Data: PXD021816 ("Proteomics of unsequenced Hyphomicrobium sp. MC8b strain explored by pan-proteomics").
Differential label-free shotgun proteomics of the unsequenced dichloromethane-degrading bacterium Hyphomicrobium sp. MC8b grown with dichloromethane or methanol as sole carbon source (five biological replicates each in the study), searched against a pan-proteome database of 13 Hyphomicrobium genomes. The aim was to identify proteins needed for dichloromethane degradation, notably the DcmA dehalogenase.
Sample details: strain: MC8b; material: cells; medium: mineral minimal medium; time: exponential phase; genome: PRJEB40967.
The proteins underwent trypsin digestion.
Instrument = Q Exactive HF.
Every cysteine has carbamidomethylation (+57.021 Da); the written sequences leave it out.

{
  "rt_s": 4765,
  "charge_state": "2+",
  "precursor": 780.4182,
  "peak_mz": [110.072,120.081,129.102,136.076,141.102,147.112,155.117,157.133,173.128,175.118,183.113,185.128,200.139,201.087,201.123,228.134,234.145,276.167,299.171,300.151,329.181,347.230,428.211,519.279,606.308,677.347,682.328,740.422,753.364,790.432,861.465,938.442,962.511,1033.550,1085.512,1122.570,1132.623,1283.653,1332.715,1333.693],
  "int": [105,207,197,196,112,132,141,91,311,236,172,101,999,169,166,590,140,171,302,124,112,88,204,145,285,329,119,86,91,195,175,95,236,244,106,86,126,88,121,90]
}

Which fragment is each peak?
147.112 y1+ +K | 234.145 y2+ +S | 347.230 y3+ +L | 519.279 y5+ +GD | 606.308 y6+ +S | 677.347 y7+ +A | 790.432 y8+ +I | 861.465 y9+ +A | 962.511 y10+ +T | 1033.550 y11+ +A | 1132.623 y12+ +V | 1332.715 y14+ +AE | 228.134 b2+ +NI | 299.171 b3+ +A | 428.211 b4+ +E | 129.102 y1-H2O+ | 682.328 b7-NH3+ | 753.364 b8-NH3+ | 200.139 a2+ | 157.133 internal IA-CO | 173.128 internal LS-CO | 183.113 internal LS-H2O | 185.128 internal IA | 201.087 internal AE | 201.123 internal LS | 329.181 internal IASG

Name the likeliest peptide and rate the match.
NIAEVATAIASGDLSK
Reliability: 99%
Alternatives: nothing close